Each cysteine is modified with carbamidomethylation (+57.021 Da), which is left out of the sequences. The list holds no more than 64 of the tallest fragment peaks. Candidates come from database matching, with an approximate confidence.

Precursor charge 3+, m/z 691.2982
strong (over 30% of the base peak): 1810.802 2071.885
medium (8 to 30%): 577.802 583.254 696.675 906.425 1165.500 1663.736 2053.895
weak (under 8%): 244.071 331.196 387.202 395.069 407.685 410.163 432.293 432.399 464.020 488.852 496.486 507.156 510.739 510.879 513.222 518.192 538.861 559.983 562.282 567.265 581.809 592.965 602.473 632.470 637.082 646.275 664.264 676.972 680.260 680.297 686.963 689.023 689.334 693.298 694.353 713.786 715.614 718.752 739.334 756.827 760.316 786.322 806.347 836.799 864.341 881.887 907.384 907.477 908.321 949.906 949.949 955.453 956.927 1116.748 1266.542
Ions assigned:
| m/z | ion |
|---|---|
| 2071.885 | p |
| 1810.802 | y16 |
| 1663.736 | y15 |
| 1165.500 | b10 |
| 583.254 | b10 2+ |
| 713.786 | b12 2+ |
| 864.341 | b15 2+ |
| 907.384 | y8 |
| 510.739 | y9 2+ |
| 739.334 | y13 2+ |
| 806.347 | y7 |
| 1266.542 | b11 |
| 518.192 | b9-NH3 2+ |
| 244.071 | b2-H2O |
Assignment: CTFDADRGELTCDGEAVR, 90%
Elemental formula: C82H130N26O33S2; Monoisotopic mass: 2070.8735 Da; Error: -0.4 ppm; Backbone bonds with an ion: 8 of 17; From protein: Two-component response regulator petR (CCNA_03026, A0A0H3CC56); Location: 145-162; Species: Caulobacter vibrioides; Neutral mass: 2070.873 Da; Order not fixed by the main ion series: C1-T2, D4-A5, D6-E9, D13-E15, A16-R18

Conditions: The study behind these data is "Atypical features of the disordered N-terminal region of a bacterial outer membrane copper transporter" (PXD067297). The sample material stems from Caulobacter vibrioides NA1000. Sample details: strain: NA1000; medium: PYE. The enzyme used for digestion was trypsin. Tandem mass spectra were obtained on timsTOF Pro.